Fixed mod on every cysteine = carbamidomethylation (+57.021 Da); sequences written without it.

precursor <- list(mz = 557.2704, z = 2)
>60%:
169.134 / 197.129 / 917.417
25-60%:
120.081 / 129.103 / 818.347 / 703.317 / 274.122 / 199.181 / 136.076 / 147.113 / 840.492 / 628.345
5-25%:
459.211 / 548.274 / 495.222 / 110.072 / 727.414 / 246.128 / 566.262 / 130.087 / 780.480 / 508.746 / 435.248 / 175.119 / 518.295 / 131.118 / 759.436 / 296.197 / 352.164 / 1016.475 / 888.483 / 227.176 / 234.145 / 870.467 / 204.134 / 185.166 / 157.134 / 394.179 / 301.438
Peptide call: PVVDHATCSK
Match probability: 99%
Alternatives: none close
Modifications: only the fixed ones
Monoisotopic mass: 1112.5284 Da
Protein match: pancreatic elastase II (ela2l, Q7SZ51)
Location: 177-186
Observed mass: 1112.526 Da
Peptide ends: one end was not made by the enzyme
Peaks accounted for: y1 = 147.11; y2 = 234.15; y3 = 394.18; y4 = 495.22; y5 = 566.26; y6 = 703.32; y6++ = 352.16; y7 = 818.35; y8 = 917.42; y8++ = 459.21; y9 = 1016.48; y9++ = 508.75; b2 = 197.13; b3 = 296.20; y1-H2O = 129.10; y1-NH3 = 130.09; a2 = 169.13; immonium H = 110.07

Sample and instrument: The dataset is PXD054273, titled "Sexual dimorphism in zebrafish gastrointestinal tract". The sample originates from Danio rerio. Sample conditions: material: gastrointestinal tract. The digestion used trypsin. Acquisition details: instrument Q Exactive HF, fragmentation HCD.